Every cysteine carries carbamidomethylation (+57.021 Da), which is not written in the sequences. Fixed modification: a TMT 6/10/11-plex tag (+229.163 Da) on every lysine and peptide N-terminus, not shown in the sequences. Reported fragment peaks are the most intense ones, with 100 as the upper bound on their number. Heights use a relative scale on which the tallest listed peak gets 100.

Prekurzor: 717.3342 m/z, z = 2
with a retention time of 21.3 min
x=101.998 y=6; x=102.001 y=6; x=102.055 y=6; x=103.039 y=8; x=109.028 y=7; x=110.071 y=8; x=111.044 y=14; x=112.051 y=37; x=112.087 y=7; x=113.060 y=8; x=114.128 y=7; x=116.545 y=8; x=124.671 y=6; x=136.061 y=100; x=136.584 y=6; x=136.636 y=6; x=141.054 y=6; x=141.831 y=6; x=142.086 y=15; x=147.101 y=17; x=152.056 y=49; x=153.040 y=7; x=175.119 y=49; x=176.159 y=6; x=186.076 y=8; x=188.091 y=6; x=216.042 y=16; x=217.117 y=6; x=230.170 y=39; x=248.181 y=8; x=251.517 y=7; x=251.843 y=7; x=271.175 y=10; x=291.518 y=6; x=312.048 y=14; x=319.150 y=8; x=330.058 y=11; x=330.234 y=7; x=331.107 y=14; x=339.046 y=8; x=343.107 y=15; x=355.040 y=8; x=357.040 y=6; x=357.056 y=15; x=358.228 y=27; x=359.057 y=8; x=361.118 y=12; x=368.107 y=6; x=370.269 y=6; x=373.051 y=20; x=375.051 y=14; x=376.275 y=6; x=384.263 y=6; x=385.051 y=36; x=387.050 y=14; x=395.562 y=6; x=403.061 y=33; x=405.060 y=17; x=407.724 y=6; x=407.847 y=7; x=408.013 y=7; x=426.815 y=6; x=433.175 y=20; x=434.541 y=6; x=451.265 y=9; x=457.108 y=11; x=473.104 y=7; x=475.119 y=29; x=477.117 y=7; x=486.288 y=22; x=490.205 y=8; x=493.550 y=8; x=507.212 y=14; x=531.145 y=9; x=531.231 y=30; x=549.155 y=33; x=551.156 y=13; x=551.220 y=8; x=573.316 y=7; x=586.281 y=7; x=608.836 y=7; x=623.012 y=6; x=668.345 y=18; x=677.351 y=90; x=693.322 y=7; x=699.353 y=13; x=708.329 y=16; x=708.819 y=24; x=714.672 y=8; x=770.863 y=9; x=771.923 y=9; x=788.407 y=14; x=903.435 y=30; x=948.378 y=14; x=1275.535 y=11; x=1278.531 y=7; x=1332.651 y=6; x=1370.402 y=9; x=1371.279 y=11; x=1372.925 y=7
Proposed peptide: QQSTNDY[Phospho]IR - almost certain
Modifications: phosphorylation on Y7
Calculated monoisotopic mass: 1432.6551 Da
Source protein: CKLF-like MARVEL transmembrane domain-containing protein 4 (CMTM4, Q8IZR5)
Taxon: Homo sapiens
Precursor neutral mass: 1432.654 Da
Stretches of unproven order: T4-N5, Y7-I8
Annotation:
y1: 175.119
y3: 531.231
y7: 948.378
b1: 358.228
b2: 486.288
b3: 573.316
b5: 788.407
b6: 903.435
y2-NH3: 271.175
a1: 330.234
parent-H3PO4(2+): 668.345
parent-H2O(2+): 708.329
parent-NH3(2+): 708.819
imm(R-NH3): 112.087
imm(Y(ph)): 216.042
cleaved tag: 230.170

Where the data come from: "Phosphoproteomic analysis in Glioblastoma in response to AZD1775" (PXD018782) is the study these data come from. Source organism: Homo sapiens. Proteins were subjected to digestion with trypsin. Fragmentation | HCD.